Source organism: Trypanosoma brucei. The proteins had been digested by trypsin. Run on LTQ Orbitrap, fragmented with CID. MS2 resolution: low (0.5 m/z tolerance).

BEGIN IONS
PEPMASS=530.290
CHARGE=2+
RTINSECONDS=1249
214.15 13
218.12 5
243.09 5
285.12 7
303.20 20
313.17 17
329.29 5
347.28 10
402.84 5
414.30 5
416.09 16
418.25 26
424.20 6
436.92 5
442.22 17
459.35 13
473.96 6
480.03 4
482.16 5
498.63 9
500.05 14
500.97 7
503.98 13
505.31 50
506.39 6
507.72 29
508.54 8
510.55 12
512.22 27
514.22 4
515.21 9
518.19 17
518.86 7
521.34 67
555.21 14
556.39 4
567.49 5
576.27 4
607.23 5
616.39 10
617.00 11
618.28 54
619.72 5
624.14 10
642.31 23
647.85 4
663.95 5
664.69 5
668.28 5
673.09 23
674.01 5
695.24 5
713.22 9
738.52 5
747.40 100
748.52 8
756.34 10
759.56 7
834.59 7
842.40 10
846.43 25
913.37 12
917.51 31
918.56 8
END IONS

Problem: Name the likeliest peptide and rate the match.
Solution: AAAVELSAEAK
How sure: 99%

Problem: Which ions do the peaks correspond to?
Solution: y2 = 218.12; y3 = 347.28; y4 = 418.25; y5 = 505.31; y6 = 618.28; y7 = 747.40; y8 = 846.43; y9 = 917.51; y9++ = 459.35; b3 = 214.15; b4 = 313.17; b5 = 442.22; b6 = 555.21; b7 = 642.31; b8 = 713.22; b9 = 842.40; b10 = 913.37; b5-H2O = 424.20; a4 = 285.12; parent-H2O++ = 521.34; y5 isotope = 506.39; b6 isotope = 556.39; y7 isotope = 748.52; y9 isotope = 918.56